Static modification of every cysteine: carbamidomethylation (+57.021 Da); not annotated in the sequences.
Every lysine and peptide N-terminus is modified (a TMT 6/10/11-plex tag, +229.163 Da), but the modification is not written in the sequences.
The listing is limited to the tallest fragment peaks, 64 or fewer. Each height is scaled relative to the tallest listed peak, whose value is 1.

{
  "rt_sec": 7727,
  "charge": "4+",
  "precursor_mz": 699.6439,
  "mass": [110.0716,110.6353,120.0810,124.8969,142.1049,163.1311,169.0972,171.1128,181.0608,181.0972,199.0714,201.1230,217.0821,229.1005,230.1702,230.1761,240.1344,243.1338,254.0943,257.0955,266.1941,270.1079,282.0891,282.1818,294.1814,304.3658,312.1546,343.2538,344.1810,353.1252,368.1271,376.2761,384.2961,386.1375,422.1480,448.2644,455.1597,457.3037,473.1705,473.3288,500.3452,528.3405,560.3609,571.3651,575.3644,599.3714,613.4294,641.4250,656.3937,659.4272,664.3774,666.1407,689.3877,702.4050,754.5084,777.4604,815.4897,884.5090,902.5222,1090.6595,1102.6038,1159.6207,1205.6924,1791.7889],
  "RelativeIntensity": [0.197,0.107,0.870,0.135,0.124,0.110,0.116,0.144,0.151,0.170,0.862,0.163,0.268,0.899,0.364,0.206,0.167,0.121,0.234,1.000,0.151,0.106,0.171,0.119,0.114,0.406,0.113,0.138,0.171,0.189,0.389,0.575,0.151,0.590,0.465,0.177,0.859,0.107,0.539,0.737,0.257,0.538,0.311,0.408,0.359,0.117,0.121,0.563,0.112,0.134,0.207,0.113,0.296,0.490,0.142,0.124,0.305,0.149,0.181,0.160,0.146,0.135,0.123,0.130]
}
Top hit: LIDMLSEAGLSVIETTSFVSPK
Estimated probability: 99%
Mods: only the fixed ones; Formula: C120[13C]8H213N25[15N]2O39S; Error: +0.8 ppm; Matched intensity: 28%; Cleavages seen: 11 of 21; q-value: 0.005; Protein: Hydroxymethylglutaryl-CoA lyase, mitochondrial (HMGCL, P35914); Protein's organism: Homo sapiens; Precursor neutral mass: 2794.546 Da; Residues the ladder does not order: I2-D3, E7-A8, L10-F18
Peak identities: 120.0810 -> imm(F), 230.1702 -> whole tag, 343.2538 -> b1, 344.1810 -> int. IET, 376.2761 -> y1, 473.3288 -> y2, 560.3609 -> y3, 571.3651 -> b3, 659.4272 -> y4, 702.4050 -> b4, 815.4897 -> b5, 884.5090 -> b6-H2O, 902.5222 -> b6, 1102.6038 -> b8, 1159.6207 -> b9

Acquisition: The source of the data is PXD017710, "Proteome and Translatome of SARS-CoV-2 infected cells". The sample under study is from Homo sapiens. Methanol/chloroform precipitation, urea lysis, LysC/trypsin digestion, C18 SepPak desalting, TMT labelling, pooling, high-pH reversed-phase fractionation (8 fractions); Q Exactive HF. Sample conditions: run type: fraction series; material: cells; fraction: 7. Enzyme used for proteolysis: trypsin. Instrument used: Q Exactive HF. Fragmentation used: HCD.